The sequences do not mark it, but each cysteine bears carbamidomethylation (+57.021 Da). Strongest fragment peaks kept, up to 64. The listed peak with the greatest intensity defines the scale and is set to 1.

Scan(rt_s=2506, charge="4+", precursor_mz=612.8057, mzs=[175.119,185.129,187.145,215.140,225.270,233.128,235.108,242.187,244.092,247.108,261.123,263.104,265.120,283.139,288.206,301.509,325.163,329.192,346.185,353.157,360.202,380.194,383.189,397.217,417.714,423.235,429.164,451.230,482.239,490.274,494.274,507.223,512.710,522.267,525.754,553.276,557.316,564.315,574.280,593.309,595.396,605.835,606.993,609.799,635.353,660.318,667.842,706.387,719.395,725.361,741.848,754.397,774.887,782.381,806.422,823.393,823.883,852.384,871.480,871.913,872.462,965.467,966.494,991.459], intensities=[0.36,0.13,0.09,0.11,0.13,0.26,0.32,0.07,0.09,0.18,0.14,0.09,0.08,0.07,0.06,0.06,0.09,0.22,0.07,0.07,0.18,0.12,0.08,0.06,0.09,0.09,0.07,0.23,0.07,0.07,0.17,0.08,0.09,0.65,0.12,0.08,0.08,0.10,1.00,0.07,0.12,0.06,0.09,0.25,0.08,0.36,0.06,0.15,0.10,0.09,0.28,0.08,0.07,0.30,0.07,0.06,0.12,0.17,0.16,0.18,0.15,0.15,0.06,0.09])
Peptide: IAPPGGAAAPYYTAPSEDFSRPGR
Est. probability: 99%
Modified residues: none
Precursor mass error: +2.7 ppm
Backbone bonds with an ion: 15 of 23
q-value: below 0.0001
Measured neutral mass: 2447.194 Da
Residues the ladder does not order: I1-A2, P3-A7, F19-R21, P22-G23
Annotated peaks: [(175.119, "y1"), (185.129, "b2"), (233.128, "int. PY-CO"), (235.108, "int. FS"), (247.108, "int. YT-H2O"), (261.123, "int. PY"), (263.104, "int. DF"), (265.120, "int. YT"), (283.139, "int. PGGA"), (329.192, "y3"), (360.202, "y6 2+"), (380.194, "int. PPGGA"), (383.189, "y10 3+"), (417.714, "y7 2+"), (429.164, "int. PSED"), (451.230, "int. PPGGAA"), (482.239, "y8 2+"), (525.754, "y9 2+"), (564.315, "b7"), (574.280, "y10 2+"), (609.799, "y11 2+"), (635.353, "b8"), (660.318, "y12 2+"), (706.387, "b9"), (719.395, "y6"), (741.848, "y13 2+"), (823.393, "y14 2+"), (871.913, "y15 2+")]

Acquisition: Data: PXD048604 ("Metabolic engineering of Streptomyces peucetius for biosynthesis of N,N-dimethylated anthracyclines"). The biological material was derived from Streptomyces peucetius subsp. caesius. Proteins were cut into peptides with trypsin. Measured on Q Exactive HF (HCD).